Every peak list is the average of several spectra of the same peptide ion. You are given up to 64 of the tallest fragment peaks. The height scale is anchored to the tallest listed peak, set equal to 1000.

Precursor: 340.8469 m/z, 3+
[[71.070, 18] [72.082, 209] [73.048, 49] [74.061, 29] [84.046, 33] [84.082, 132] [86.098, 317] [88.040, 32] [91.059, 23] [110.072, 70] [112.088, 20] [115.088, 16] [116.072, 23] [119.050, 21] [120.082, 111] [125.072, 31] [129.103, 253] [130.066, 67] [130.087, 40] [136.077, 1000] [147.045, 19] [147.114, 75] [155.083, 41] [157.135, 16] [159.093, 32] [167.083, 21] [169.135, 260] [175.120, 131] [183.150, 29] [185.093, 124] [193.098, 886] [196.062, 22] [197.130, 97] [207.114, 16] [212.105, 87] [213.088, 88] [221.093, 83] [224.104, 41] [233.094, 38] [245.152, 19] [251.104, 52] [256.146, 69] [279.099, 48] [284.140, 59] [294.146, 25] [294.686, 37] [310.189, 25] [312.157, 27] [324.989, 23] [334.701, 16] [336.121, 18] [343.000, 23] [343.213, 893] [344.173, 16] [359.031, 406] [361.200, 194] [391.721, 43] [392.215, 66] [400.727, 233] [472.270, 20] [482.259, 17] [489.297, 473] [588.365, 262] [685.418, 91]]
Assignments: {"imm Y": 136.077, "y5 2+": 343.213, "a2": 193.098, "y3": 489.297, "y4": 588.365, "int. PV-CO": 169.135, "y6 2+": 400.727, "imm V": 72.082, "y2": 361.200, "imm K-NH3": 84.082, "y1": 175.120, "int. DP-CO": 185.093, "int. PV": 197.130, "y5": 685.418, "int. DP": 213.088, "b2": 221.093, "y6-NH3 2+": 392.215, "int. YD-CO": 251.104, "int. YD": 279.099, "y6-H2O 2+": 391.721, "y4 2+": 294.686, "imm D": 88.040, "imm W": 159.093, "int. DPV": 312.157, "y3-NH3": 472.270, "imm R-NH3": 112.088, "y3 2+": 245.152, "b3": 336.121, "y7 2+": 482.259, "y2-NH3": 344.173, "y5-NH3 2+": 334.701}
Possible identities:
* GYDPVKWR - high
PTMs: none | Molecular formula: C48H69N13O12 | Taxon: Escherichia coli | Residues whose order the peaks leave open: none

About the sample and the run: Source organism: Escherichia coli. Which fragmentation method? HCD.